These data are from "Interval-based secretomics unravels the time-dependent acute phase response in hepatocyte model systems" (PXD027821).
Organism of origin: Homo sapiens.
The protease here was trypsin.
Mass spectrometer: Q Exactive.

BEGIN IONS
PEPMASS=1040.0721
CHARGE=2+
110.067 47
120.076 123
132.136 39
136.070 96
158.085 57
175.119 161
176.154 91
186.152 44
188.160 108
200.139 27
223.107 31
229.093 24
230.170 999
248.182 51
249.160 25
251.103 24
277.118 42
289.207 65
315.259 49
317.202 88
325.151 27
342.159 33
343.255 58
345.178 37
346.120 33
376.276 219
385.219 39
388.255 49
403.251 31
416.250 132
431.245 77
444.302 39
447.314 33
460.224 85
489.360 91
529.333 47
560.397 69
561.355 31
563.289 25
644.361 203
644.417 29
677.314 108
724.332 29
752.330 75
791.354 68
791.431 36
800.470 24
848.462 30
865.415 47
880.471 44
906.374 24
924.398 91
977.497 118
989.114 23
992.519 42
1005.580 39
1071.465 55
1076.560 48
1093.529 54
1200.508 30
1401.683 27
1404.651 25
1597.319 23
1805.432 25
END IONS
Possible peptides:
* [+229.1629]-DDYELIDVLVNNAK[+229.1629] - 0.90
Elemental formula: C87[13C]8H153N19[15N]2O30
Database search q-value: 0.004
Protein: Superkiller complex protein 3 (SKIC3, Q6PGP7)
Position in protein: 1534-1547
Marked peaks:
  376.28 y1
  447.31 y2
  561.36 y3
  460.22 b2
  752.33 b4
  865.42 b5
  1093.53 b7
  317.20 a1
  724.33 a4
  230.17 whole tag